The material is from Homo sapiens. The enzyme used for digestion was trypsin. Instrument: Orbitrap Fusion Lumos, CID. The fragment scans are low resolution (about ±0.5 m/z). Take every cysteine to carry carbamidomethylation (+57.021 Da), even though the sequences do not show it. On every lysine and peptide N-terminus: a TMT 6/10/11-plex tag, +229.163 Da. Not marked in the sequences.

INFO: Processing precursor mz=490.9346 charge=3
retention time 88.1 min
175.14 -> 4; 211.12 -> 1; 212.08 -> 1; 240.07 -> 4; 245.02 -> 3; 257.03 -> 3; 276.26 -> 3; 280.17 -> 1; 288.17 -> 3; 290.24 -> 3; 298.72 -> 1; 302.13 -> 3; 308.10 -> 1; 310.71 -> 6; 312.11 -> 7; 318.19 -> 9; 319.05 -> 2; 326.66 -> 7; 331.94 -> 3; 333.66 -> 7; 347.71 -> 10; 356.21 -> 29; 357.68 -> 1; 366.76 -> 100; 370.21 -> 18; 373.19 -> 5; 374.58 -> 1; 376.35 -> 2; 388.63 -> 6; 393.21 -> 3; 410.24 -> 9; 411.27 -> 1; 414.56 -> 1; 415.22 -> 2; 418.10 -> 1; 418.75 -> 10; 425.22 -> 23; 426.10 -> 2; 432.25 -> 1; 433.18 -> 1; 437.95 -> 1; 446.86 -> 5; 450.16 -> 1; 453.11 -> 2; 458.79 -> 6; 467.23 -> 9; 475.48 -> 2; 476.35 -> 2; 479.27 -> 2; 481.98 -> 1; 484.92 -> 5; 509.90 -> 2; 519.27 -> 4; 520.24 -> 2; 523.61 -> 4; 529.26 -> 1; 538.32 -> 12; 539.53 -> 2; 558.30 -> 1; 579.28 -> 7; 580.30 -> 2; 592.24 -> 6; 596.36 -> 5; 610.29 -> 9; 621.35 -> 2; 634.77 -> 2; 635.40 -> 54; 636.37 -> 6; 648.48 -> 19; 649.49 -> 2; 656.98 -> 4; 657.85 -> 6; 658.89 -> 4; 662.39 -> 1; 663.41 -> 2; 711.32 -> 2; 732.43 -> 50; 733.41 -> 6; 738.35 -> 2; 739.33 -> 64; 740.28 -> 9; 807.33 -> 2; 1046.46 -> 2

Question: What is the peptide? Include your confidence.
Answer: {"YWCPPLLHR": "near certain"}

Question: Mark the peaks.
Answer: 175.14 is y1, 312.11 is y2, 318.19 is y5++, 366.76 is y6++, 370.21 is b3++, 393.21 is b1, 418.75 is b4++, 425.22 is y3, 426.10 is y3 M+1, 446.86 is y7++, 467.23 is b5++, 538.32 is y4, 579.28 is b2, 580.30 is b2 M+1, 635.40 is y5, 636.37 is y5 M+1, 711.32 is a3, 732.43 is y6, 733.41 is y6 M+1, 739.33 is b3, 740.28 is b3 M+1

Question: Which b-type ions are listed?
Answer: b1, b2, b3, b4 and b5.